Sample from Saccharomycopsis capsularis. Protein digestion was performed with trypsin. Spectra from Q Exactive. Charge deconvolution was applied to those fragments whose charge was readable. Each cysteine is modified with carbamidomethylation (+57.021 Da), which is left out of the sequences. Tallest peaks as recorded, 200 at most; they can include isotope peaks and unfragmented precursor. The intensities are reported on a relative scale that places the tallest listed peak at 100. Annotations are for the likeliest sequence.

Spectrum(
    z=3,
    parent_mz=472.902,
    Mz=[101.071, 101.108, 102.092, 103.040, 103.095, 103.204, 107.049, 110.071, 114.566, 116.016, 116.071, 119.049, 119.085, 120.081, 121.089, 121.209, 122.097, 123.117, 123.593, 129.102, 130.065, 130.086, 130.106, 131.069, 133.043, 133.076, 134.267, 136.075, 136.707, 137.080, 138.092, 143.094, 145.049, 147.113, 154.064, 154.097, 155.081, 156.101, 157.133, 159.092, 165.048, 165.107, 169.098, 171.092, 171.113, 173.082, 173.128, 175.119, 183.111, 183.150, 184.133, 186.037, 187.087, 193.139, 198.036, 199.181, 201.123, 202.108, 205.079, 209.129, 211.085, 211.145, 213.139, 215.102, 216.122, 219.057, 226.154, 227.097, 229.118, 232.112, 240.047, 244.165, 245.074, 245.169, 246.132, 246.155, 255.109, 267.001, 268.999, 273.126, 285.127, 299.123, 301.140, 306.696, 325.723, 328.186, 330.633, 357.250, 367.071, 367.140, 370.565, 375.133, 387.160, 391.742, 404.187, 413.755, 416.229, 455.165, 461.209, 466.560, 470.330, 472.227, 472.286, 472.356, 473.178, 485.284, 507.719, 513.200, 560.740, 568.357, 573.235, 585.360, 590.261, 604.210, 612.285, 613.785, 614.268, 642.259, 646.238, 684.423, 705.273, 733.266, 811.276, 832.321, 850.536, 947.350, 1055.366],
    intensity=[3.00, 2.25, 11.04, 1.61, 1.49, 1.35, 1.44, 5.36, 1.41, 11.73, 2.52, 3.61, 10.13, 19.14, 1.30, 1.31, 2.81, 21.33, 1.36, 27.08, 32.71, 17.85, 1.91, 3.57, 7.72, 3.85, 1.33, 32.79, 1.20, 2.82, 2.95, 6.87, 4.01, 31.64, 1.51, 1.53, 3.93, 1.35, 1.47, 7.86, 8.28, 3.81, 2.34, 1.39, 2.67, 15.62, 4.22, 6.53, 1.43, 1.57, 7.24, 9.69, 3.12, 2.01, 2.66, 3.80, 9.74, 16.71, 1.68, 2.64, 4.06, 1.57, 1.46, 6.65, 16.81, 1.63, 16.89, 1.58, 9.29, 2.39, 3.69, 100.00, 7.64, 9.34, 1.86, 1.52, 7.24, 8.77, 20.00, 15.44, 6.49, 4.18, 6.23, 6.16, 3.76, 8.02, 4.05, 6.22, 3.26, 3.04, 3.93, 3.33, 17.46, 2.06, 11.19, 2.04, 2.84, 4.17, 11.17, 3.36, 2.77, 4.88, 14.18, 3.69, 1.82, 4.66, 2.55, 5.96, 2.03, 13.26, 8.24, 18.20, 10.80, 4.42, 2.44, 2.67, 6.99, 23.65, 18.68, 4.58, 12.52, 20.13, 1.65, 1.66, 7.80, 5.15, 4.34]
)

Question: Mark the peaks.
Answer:
- 147.11: y1
- 244.17: y2
- 357.25: y3
- 470.33: y4
- 585.36: y5
- 684.42: y6
- 387.16: b3
- 573.24: b4
- 733.27: b5
- 367.14: b5 2+
- 832.32: b6
- 947.35: b7
- 129.10: y1-H2O
- 130.09: y1-NH3
- 226.15: y2-H2O
- 255.11: b2-NH3
- 705.27: a5
- 328.19: int. VDL
- 375.13: int. CVD
- 101.11: immonium K
- 133.04: immonium C(cam)
- 159.09: immonium W
- 130.11: y1-H2O iso1
- 245.17: y2 iso1

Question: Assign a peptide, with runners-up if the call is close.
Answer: DRDWCVDLIPK, confident, 99%